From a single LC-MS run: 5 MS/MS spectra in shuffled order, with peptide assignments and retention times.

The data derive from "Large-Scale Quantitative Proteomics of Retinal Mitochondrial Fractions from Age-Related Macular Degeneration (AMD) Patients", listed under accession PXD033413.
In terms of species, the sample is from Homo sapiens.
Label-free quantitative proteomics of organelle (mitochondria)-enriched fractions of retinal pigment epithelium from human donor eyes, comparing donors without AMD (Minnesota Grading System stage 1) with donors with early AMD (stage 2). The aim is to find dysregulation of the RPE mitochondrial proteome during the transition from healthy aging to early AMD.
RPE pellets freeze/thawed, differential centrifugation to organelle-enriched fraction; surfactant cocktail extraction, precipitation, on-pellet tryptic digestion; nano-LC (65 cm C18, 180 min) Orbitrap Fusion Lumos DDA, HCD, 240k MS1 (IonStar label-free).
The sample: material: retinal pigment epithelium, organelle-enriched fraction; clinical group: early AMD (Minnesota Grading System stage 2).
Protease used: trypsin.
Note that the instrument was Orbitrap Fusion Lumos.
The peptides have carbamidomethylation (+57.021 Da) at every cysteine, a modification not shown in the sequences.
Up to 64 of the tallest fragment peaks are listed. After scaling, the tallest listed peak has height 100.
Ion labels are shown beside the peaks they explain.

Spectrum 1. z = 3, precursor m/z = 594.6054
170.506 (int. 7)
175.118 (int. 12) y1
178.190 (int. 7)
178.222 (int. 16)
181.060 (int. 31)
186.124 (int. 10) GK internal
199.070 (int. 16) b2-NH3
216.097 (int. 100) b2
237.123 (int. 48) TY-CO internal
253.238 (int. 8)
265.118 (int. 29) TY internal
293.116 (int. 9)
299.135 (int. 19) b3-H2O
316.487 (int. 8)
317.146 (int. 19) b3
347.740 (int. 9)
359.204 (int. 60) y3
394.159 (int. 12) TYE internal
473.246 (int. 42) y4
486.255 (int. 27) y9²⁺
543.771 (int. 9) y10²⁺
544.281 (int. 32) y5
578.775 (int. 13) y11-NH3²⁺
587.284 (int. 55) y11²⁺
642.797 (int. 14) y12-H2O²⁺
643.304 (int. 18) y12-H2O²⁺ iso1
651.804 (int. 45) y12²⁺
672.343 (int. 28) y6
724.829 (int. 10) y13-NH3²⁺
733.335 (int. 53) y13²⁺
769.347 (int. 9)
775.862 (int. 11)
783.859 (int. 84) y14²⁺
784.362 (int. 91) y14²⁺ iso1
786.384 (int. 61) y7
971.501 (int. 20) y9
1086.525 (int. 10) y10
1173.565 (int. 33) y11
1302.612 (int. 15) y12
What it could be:
- SQTYESDGKNQANPSR (confident)
RT: 19.9 min

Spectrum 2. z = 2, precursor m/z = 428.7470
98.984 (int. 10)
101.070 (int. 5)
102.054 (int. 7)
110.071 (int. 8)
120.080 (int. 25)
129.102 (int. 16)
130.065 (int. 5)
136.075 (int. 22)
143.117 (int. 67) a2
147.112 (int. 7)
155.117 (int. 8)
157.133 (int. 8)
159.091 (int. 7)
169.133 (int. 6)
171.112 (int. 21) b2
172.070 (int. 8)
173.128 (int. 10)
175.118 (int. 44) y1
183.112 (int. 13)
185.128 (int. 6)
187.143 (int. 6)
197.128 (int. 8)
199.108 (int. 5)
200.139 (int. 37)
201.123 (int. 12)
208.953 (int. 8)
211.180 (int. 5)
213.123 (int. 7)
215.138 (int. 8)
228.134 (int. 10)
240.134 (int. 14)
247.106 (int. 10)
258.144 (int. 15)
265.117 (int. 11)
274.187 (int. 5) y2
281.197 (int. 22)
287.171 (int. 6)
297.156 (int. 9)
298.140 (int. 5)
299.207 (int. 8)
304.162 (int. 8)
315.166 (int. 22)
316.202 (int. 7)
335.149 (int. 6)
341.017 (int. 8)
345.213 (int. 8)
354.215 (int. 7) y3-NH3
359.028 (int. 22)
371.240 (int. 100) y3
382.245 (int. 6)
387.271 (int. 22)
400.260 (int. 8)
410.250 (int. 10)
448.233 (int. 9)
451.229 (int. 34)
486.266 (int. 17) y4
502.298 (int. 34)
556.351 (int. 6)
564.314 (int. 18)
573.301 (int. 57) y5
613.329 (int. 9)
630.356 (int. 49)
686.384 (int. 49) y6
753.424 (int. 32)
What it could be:
- GLLSDPVR (confident)
RT: 49.3 min

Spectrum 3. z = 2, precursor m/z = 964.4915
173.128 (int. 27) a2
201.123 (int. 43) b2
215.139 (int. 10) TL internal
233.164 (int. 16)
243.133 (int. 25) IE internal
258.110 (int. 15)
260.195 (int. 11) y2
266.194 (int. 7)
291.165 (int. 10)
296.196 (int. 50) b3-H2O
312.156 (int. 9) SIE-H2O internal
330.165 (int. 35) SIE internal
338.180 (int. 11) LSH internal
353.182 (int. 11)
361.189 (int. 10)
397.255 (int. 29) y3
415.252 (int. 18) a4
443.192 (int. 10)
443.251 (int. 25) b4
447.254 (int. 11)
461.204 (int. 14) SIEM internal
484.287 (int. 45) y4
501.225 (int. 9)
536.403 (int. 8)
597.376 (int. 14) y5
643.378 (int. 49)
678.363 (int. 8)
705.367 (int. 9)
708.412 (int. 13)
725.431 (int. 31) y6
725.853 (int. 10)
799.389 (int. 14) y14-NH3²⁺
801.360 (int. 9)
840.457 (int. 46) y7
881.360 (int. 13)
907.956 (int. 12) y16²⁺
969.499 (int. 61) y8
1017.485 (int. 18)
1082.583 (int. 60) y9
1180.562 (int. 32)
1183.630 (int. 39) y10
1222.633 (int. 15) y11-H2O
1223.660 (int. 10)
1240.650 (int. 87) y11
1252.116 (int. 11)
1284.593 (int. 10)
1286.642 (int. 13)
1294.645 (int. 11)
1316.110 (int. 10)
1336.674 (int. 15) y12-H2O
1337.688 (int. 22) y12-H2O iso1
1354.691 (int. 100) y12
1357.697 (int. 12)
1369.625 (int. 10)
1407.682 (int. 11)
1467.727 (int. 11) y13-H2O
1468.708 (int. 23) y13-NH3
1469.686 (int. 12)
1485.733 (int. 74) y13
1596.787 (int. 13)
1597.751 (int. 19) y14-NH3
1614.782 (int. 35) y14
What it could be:
- ISIEMNGTLEDQLSHLK (confident)
RT: 101.1 min

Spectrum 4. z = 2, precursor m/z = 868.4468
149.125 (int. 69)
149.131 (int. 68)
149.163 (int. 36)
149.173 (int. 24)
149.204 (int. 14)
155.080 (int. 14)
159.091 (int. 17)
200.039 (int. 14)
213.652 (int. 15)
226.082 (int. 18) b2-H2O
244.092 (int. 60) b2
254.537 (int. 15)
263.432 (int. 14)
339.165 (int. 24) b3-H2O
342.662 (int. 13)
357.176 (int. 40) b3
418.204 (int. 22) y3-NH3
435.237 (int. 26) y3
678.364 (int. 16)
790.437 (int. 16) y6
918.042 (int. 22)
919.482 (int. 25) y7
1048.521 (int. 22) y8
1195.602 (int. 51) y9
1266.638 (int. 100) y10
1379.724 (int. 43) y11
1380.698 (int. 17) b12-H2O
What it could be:
- ENIIAFEEIIEPYR (confident)
RT: 137.2 min

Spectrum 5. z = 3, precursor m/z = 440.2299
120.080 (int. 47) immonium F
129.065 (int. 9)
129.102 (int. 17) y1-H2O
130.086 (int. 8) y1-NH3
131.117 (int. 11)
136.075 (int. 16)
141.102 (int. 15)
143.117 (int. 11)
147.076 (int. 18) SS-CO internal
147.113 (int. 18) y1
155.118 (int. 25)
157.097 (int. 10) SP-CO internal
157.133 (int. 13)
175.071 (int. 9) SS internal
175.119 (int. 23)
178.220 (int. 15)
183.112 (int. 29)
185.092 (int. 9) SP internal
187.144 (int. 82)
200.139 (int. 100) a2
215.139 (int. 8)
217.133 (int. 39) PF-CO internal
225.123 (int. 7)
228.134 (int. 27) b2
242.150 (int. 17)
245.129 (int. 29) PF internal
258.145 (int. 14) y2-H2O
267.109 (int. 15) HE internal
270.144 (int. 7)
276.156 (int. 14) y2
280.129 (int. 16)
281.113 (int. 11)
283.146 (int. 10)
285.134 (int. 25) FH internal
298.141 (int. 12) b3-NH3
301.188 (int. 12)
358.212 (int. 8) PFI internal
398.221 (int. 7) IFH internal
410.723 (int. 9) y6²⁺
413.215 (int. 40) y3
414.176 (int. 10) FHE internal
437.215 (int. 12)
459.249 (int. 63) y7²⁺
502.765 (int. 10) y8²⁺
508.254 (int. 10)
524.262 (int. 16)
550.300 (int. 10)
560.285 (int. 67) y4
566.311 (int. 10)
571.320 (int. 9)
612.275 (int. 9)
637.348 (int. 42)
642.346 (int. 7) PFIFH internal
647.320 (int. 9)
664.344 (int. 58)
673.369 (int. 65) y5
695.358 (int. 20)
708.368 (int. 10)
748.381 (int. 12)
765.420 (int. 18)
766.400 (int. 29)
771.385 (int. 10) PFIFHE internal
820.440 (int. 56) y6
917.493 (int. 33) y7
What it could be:
- NLSSPFIFHEK (confident)
RT: 64.2 min